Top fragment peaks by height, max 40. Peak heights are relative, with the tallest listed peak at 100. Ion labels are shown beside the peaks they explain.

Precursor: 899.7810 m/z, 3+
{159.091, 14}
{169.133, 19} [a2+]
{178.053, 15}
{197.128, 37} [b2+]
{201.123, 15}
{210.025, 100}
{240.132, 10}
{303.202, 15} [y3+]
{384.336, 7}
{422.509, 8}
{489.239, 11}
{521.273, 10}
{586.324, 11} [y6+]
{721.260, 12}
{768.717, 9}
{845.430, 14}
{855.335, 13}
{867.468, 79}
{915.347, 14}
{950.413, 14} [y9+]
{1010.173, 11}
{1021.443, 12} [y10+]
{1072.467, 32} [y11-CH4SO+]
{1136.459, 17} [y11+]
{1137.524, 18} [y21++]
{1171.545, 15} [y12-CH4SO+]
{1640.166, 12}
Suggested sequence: VPVKEGTFTLFDKVDAGM(+15.99)C(+57.02)GPEGVK (90%)
Modified residues: oxidation on M18 and carbamidomethylation on C19 | Chemical formula: C119H189N29O38S2 | Calculated monoisotopic mass: 2696.3190 Da | Precursor mass error: +0.8 ppm | Backbone bonds with an ion: 7 of 24 | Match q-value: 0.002 | Protein match: Hemopexin (hpxa, A0A1S3PQV6) | Position in protein: 387-411 | Protein's organism: Salmo salar | Observed mass: 2696.321 Da

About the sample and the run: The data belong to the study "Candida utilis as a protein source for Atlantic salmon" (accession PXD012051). The origin of the sample is Salmo salar. Sample conditions: material: blood plasma. Cleaved with trypsin. The measurements were made on Q Exactive.